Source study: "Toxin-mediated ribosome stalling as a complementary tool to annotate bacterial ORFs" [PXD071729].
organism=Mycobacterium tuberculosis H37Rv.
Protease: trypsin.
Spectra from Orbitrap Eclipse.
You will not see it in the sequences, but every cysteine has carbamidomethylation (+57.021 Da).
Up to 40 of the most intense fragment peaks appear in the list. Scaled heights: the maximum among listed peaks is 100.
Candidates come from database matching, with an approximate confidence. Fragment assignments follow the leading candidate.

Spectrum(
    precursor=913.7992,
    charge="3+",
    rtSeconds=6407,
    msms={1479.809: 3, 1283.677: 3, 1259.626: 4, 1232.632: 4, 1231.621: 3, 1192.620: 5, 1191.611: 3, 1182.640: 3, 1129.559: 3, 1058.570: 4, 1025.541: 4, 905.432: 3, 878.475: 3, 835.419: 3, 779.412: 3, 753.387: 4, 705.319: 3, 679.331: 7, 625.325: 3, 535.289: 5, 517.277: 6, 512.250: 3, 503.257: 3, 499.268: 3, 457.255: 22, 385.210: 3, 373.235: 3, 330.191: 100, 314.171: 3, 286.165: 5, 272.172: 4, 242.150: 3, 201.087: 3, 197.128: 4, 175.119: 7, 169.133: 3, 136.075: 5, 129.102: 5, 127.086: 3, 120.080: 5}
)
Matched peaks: 120.08: Imm-F; 136.08: Imm-Y; 175.12: y1; 385.21: b4; 503.26: y9^2+; 835.42: y7
Peptide call: GDVITLPTGSTPVDFAYAVHTEVGHR
Reliability: 60%
Not ruled out: something unlisted (confidence 40%)
Neutral mass: 2738.376 Da